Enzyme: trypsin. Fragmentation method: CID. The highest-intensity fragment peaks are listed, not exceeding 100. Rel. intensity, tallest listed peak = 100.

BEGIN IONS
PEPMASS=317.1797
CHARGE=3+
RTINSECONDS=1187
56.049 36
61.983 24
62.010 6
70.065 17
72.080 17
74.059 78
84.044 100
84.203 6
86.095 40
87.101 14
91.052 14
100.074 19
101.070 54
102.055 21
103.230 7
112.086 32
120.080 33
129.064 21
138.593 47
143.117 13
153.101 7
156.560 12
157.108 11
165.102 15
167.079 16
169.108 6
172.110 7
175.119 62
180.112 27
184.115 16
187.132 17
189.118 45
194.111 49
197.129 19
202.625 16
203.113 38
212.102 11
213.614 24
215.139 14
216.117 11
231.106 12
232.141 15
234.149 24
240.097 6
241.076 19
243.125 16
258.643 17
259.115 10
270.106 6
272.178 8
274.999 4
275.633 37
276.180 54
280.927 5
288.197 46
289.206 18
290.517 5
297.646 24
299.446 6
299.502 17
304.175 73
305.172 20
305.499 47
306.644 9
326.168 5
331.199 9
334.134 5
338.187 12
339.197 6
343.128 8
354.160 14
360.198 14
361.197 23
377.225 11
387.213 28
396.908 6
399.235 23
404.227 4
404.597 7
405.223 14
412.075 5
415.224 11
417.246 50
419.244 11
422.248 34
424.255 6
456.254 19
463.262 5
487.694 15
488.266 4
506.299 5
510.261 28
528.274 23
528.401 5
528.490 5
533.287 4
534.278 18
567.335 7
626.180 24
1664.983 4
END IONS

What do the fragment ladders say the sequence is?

At charge 3+, a precursor m/z of 317.1797 gives a neutral mass of 948.517 Da.

y ions in order from the C-terminus, measured from water plus a proton (19.018):
y1 175.119: +156.101 = R
y2 288.197: +113.078 = L/I
y3 417.246: +129.049 = E
From the last y ion to the whole peptide (MH+): 532.28 = residues left unassigned

b series (read from the N-terminus; start 1.007, a proton):
b2 304.175: +303.168 = perhaps F + R (order unknown)
b3 405.223: +101.048 = T
b4 533.287: +128.064 = Q
From the last b ion to the whole peptide (MH+, less water): 398.23 = residues left unassigned

Reading, N- to C-terminus: [gap 303.168]TQELR (unresolved stretches are given as masses). Mass does not tell L from I, so L stands for either.

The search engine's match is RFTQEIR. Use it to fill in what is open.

- RF: calculated 303.170, observed 303.168
Total: 948.514 Da calculated, 948.517 Da from the precursor.

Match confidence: 0.99
Annotation: 74.059 (imm T), 84.044 (imm E-H2O), 86.095 (imm L/I), 101.070 (imm Q), 102.055 (imm E), 112.086 (imm R-NH3), 120.080 (imm F), 157.108 (y1-H2O), 175.119 (y1), 194.111 (b3-H2O^2), 203.113 (b3^2), 276.180 (a2), 288.197 (y2), 304.175 (b2), 377.225 (a3), 387.213 (b3-H2O), 399.235 (y3-H2O), 405.223 (b3), 417.246 (y3), 528.274 (y4-NH3), 533.287 (b4)